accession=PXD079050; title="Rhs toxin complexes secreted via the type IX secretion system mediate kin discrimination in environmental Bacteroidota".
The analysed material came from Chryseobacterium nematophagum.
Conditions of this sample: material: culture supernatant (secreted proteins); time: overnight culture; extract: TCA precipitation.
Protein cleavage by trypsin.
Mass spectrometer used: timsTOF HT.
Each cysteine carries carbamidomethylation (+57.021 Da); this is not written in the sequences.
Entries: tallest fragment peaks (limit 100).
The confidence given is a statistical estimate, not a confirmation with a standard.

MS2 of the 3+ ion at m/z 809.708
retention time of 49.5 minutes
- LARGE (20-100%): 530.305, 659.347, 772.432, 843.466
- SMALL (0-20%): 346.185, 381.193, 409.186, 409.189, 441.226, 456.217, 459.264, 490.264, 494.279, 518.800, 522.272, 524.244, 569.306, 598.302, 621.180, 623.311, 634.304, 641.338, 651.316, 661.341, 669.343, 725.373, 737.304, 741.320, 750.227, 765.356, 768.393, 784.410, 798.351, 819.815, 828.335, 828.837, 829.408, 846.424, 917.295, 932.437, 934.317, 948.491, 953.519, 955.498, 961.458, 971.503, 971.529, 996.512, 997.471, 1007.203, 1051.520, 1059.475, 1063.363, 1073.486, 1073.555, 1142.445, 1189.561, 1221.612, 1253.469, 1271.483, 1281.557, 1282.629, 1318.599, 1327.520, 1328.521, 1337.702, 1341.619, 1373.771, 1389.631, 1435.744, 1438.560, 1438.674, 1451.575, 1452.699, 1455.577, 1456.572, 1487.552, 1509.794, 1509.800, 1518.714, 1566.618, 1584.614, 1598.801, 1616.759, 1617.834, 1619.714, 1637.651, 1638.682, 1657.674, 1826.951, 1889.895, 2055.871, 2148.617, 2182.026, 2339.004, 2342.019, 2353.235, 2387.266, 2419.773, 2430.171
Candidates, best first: {"GFGFIEM[Oxidation]NDDEGQQAIEALNGR": "firm, 99%"}
Elemental formula: C102H155N29O38S | Matched intensity: 48% | Backbone bonds with an ion: 14 of 21 | Protein match: RNA-binding protein (D1631_10345, A0A3M7TI25) | Position in protein: 43-64 | Species: Chryseobacterium nematophagum | Order taken from the database: G1-F4, N8-D10, N20-R22
Assignments: 346.19 y3, 459.26 y4, 530.31 y5, 659.35 y6, 772.43 y7, 843.47 y8, 971.53 y9, 409.19 b4, 522.27 b5, 651.32 b6, 798.35 b7, 1142.45 b10, 1271.48 b11, 1328.52 b12, 1456.57 b13, 1584.61 b14, 641.34 y6-18, 953.52 y9-18, 1253.47 b11-18, 1438.56 b13-18, 1566.62 b14-18, 1637.65 b15-18, 381.19 a4, 494.28 a5